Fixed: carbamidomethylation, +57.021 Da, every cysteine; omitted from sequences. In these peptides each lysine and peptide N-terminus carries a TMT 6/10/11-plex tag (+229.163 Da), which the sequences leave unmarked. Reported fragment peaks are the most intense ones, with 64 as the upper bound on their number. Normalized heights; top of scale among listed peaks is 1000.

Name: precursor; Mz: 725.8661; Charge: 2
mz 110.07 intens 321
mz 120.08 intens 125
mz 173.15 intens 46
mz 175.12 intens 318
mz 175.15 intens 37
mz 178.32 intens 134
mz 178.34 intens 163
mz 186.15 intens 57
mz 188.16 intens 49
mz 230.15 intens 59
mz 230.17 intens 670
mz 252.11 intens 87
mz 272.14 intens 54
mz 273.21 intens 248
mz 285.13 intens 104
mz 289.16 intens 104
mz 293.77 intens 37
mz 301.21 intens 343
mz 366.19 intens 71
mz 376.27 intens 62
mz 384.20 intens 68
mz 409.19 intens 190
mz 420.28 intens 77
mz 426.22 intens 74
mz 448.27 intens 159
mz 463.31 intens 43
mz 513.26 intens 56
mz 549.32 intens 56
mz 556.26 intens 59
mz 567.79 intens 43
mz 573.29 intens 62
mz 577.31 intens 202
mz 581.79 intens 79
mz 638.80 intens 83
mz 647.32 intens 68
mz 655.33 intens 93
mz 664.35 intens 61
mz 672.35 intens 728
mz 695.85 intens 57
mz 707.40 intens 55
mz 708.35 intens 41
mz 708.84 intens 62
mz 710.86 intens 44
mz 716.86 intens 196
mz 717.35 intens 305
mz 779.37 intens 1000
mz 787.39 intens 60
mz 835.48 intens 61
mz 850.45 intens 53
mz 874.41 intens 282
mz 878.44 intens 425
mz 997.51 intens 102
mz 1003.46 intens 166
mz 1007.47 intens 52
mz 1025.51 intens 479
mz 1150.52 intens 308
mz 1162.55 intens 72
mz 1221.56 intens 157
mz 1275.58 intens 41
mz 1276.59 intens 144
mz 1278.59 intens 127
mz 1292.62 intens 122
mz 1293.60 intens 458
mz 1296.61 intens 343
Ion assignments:
110.07  imm(H)
120.08  imm(F)
175.12  y1
230.17  tag ion
252.11  internal HN
272.14  y2-NH3
273.21  a1
285.13  internal FH
289.16  y2
301.21  b1
384.20  internal VFH
409.19  y3-NH3
420.28  a2
426.22  y3
448.27  b2
549.32  a3
556.26  y4-NH3
573.29  y4
577.31  b3
581.79  b8^2+
638.80  b9^2+
655.33  y5-NH3
664.35  b4
672.35  y5
716.86  precursor-H2O^2+
717.35  precursor-NH3^2+
779.37  b5
787.39  y6
874.41  y7
878.44  b6
997.51  a7
1003.46  y8
1025.51  b7
1150.52  y9
Matches: {"AFESDVFHNR": 0.99}
Formula: C62[13C]4H96N17[15N]O19
Monoisotopic mass: 1449.7204 Da
Explained intensity: 73%
Backbone bonds with an ion: 9 of 9
From protein: TRAF-type zinc finger domain-containing protein 1 (TRAFD1, O14545)
Location: 188-197
Observed mass: 1449.718 Da

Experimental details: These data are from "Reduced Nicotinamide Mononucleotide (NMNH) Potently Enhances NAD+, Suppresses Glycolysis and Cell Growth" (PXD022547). Taxonomy: Homo sapiens. Sample details: material: cultured cells. Proteolysis was carried out with trypsin. Fragmentation was carried out by HCD, with Orbitrap Fusion Lumos as the instrument.